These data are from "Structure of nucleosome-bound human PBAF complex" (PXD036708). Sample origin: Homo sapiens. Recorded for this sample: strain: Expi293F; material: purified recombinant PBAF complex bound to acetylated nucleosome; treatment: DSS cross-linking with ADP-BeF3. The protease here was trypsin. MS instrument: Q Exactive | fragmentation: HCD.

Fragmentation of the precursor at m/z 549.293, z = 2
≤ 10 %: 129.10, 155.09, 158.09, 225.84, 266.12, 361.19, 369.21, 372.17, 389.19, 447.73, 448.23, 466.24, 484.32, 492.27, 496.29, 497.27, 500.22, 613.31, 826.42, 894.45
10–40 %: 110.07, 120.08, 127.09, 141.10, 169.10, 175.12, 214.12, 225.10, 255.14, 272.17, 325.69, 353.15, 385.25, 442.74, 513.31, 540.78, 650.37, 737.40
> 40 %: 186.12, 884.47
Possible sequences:
1. NVFSHQLPR	very high
Theoretical neutral mass: 1096.5778 Da | Share of listed intensity explained: 83% | Cleavages seen: 8 of 8 | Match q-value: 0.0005 | Measured neutral mass: 1096.571 Da | Cleavage: one end was not made by the enzyme | Stretches of unproven order: none
Peak labels: y1 at 175.12, y2 at 272.17, y3 at 385.25, y4 at 513.31, y5 at 650.37, y5++ at 325.69, y6 at 737.40, y6++ at 369.21, y7 at 884.47, y7++ at 442.74, y8++ at 492.27, b2 at 214.12, b3 at 361.19, b7 at 826.42, y1-NH3 at 158.09, y2-NH3 at 255.14, y4-NH3 at 496.29, a2 at 186.12, precursor-NH3++ at 540.78, internal SH at 225.10, internal HQ at 266.12, internal SHQ at 353.15, internal FSH at 372.17, internal SHQL at 466.24, internal FSHQ at 500.22, imm H at 110.07, imm F at 120.08